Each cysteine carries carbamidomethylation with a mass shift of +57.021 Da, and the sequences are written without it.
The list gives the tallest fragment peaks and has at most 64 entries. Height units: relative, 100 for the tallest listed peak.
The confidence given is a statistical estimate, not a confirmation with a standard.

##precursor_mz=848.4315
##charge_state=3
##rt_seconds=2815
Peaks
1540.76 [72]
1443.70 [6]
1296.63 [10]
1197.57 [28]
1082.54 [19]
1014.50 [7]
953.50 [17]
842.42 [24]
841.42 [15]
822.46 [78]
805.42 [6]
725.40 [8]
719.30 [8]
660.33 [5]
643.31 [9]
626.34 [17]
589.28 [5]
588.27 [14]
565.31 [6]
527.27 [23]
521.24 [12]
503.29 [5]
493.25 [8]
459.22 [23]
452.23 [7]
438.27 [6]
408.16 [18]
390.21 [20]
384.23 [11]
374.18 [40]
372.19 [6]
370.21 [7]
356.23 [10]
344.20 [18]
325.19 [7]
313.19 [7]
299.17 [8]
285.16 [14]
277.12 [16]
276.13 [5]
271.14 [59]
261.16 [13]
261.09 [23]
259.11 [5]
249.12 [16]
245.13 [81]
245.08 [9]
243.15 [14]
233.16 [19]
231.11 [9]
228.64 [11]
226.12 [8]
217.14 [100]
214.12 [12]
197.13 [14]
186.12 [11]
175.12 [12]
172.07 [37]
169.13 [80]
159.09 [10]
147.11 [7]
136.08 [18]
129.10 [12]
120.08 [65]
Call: LMEFLGNVVPFVDEMPVVHNTR
Probability: 99%
Mods: none; Formula: C115H179N29O32S2; Monoisotopic mass: 2542.2712 Da; Precursor mass error: +0.6 ppm; Matched intensity: 85%; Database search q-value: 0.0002; Measured neutral mass: 2542.273 Da; Order taken from the database: L1-M2, L5-V9, N20-T21
Peaks accounted for: 175.12 = y1+, 390.21 = y3+, 527.27 = y4+, 626.34 = y5+, 725.40 = y6+, 822.46 = y7+, 953.50 = y8+, 1082.54 = y9+, 1197.57 = y10+, 1296.63 = y11+, 1443.70 = y12+, 1540.76 = y13+, 245.13 = b2+, 374.18 = b3+, 521.24 = b4+, 372.19 = y3-H2O+, 805.42 = y7-NH3+, 217.14 = a2+, 493.25 = a4+, 842.42 = precursor-H2O+++, 169.13 = VP-CO internal, 172.07 = GN internal, 186.12 = NV-CO internal, 197.13 = VP internal, 214.12 = NV internal, 233.16 = FL-CO internal, 249.12 = EF-CO internal, 259.11 = EF-H2O internal, 261.09 = ME internal, 261.16 = FL internal, 271.14 = GNV internal, 277.12 = EF internal, 285.16 = LGN internal, 344.20 = VPF internal, 370.21 = GNVV internal, 384.23 = LGNV internal, 408.16 = MEF internal, 452.23 = VHNT internal, 459.22 = PFVD internal, 588.27 = PFVDE internal, 719.30 = PFVDEM internal, 120.08 = imm F

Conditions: The sample was digested using trypsin. Tandem mass spectra were obtained on Q Exactive HF by means of HCD fragmentation.